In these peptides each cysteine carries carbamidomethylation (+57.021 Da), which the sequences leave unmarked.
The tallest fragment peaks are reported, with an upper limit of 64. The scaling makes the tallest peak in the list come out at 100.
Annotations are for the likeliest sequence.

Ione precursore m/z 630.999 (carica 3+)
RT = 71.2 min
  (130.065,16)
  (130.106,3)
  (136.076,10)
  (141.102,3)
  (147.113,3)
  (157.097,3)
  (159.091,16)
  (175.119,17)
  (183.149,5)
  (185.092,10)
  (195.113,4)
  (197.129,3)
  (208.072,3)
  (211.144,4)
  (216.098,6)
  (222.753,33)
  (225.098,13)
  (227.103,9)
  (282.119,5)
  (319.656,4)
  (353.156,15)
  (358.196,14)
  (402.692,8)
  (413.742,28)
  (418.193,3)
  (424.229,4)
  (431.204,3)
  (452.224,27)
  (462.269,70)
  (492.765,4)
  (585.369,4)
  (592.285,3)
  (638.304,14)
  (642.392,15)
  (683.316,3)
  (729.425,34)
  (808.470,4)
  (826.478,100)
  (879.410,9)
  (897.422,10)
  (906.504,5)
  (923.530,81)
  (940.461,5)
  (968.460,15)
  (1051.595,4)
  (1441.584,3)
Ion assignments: 175.119 -> y(1); 585.369 -> y(5); 642.392 -> y(6); 729.425 -> y(7); 826.478 -> y(8); 413.742 -> y(8)++; 923.530 -> y(9); 462.269 -> y(9)++; 1051.595 -> y(11); 225.098 -> b(2); 282.119 -> b(3); 353.156 -> b(4); 452.224 -> b(5); 638.304 -> b(6); 319.656 -> b(6)++; 897.422 -> b(9); 968.460 -> b(10); 808.470 -> y(8)-H2O; 906.504 -> y(9)-NH3; 879.410 -> b(9)-H2O; 424.229 -> a(5); 940.461 -> a(10); 157.097 -> int. PS-CO; 183.149 -> int. PL-CO; 185.092 -> int. PS; 195.113 -> int. PP; 211.144 -> int. PL; 159.091 -> imm(W)
Candidates:
#1 SHGAVWTTGAPPSGPLSLR, 99%
Chemical formula: C84H131N25O25
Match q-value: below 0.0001
Organism: Cajanus cajan
Neutral mass: 1889.975 Da
Order not shown by the fragments: S1-H2, P15-L18

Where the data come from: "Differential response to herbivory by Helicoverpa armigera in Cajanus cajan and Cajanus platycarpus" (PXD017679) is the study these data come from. The sample was obtained from Cajanus cajan. Recorded for this sample: material: leaf. Digestion of the proteins employed trypsin. Mass spectrometer: Q Exactive HF.